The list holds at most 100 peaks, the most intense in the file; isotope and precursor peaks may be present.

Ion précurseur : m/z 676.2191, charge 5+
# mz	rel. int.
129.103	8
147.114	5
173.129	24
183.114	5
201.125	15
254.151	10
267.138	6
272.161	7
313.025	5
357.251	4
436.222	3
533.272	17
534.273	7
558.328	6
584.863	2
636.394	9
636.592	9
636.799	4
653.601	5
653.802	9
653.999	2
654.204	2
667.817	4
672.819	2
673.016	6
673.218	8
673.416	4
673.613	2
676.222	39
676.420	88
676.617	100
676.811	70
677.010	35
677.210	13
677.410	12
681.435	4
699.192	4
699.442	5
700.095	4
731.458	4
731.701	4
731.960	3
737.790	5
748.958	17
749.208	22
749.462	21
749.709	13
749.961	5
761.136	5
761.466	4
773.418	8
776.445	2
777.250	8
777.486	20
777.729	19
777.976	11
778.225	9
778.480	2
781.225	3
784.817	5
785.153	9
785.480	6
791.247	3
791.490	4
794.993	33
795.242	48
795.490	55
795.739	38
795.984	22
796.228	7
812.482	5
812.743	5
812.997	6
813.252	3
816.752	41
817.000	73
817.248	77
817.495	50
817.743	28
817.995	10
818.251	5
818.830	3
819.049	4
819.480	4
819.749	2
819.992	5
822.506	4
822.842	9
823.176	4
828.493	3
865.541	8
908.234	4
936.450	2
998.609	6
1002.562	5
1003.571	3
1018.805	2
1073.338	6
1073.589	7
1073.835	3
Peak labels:
prec^5 M+2: 676.617
prec^5 M+1: 676.420
prec^5: 676.222
a2: 173.129
b2: 201.125
b3-H2O: 254.151
y31^5 M+1: 653.802
y22+++ M+1: 785.153
y23+++ M+1: 822.842
y7: 773.418
prec-NH3^5 M+2: 673.218
y1-H2O: 129.103
b3: 272.161
y22+++ M+2: 785.480
y18++: 998.609
y5: 558.328
prec-NH3^5 M+1: 673.016
y9: 1002.562
y22+++: 784.817
b2-H2O: 183.114
y21+++: 761.136
y31^5: 653.601
y1: 147.114
y23+++ M+2: 823.176
y21+++ M+1: 761.466
y23+++: 822.506
prec-NH3^5 M+3: 673.416
y9 M+1: 1003.571
y31^5 M+2: 653.999
prec-NH3^5: 672.819
y31^5 M+3: 654.204
Potential peptides:
1. LSALAEAKKLAAITKLRAKGQVLTKTNPNSIK - 0.90
Elemental formula: C150H270N44O43 | Theoretical neutral mass: 3376.0293 Da | Mass error: +8.8 ppm | Explained intensity: 30% | Cleavages seen: 11 of 31 | Species: Homo sapiens

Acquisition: The analysed material came from Homo sapiens. Protease used: trypsin. Note that fragmentation was by HCD.